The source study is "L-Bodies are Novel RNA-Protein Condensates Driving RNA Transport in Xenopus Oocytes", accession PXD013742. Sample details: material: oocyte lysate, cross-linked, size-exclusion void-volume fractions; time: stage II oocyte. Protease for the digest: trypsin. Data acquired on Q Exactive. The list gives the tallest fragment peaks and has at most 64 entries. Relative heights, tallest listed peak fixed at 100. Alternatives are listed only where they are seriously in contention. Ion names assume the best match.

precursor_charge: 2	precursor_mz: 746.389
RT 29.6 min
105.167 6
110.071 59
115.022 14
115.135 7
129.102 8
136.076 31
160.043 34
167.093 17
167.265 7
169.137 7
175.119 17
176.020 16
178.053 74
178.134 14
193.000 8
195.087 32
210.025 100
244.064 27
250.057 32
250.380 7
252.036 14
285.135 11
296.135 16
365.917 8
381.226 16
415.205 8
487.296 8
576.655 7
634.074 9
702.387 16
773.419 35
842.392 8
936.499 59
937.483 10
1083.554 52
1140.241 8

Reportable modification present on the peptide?
None.

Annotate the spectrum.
{"175.119": "y1", "487.296": "y4", "702.387": "y6", "773.419": "y7", "936.499": "y8", "1083.554": "y9", "296.135": "internal TGH", "110.071": "H immonium", "136.076": "Y immonium"}

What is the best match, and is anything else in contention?
ITGHFYASQLAQR
Assignment confidence: secure
Close rivals: none found

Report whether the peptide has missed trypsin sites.
Zero.

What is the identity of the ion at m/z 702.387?
The annotation at m/z 702.387 is y6, which stands for the last 6 residues (SQLAQR), charge 1+.